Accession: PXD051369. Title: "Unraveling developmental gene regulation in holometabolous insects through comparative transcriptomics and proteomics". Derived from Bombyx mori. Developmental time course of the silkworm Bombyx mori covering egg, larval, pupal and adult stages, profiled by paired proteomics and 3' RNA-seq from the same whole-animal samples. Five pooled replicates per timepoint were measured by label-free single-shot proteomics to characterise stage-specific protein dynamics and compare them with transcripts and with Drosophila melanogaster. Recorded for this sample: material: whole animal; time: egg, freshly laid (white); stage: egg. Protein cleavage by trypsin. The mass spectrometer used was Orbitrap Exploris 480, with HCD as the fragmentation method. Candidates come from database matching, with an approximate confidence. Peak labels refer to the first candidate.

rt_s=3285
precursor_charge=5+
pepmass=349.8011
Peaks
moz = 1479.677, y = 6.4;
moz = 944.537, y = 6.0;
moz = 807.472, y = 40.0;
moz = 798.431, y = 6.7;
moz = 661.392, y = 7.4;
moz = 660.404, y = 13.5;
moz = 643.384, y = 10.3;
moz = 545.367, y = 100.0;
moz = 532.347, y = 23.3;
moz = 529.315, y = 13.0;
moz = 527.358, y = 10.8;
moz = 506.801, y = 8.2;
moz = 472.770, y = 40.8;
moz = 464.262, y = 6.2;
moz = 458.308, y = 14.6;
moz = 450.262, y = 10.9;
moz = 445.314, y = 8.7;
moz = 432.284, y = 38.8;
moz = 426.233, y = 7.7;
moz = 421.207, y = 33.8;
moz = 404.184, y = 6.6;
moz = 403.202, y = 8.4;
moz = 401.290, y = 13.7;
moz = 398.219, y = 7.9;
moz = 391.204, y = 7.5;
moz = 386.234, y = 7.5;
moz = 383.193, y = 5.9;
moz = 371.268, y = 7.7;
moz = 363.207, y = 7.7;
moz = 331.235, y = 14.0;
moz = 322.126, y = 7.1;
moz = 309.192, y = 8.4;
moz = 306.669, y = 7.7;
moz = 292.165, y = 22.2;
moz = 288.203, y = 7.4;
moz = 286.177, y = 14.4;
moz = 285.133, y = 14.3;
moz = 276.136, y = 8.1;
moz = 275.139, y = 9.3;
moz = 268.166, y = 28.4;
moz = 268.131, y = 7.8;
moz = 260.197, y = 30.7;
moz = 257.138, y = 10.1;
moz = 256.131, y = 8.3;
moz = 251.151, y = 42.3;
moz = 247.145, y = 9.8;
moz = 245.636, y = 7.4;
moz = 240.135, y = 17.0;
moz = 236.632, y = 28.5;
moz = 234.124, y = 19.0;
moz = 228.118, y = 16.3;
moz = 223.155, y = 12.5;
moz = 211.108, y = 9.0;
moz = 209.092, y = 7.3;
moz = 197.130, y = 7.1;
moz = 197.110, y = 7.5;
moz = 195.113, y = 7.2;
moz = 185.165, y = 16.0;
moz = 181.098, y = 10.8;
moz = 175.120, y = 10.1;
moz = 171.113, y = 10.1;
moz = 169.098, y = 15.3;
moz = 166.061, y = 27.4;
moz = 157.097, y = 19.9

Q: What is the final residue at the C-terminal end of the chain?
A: K (lysine).

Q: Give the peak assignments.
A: y(2) +LK (260.197) | y(3) +K(+57.02) (445.314) | y(4) +S (532.347) | y(5) +Q (660.404) | y(6) +F (807.472) | y(7) +H (944.537) | y(7)++ (472.770) | y(8)++ +I (529.315) | y(9)+++ +V (386.234) | b(2) +YK (292.165) | b(3) +E (421.207) | b(3)++ (211.108) | y(5)-NH3 (643.384) | y(7)-NH3++ (464.262) | b(2)-NH3 (275.139) | b(3)-H2O (403.202) | b(3)-NH3 (404.184) | int. PAV (268.166) | int. IHF (398.219) | int. KEPA (426.233)

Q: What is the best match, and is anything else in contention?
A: YKEPAVIHFQSK(+57.02)LK
Estimated confidence: 90%
Other possibilities: n/a

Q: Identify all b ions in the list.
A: b2 and b3.

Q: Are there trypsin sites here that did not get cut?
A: The peptide has 1, after K2.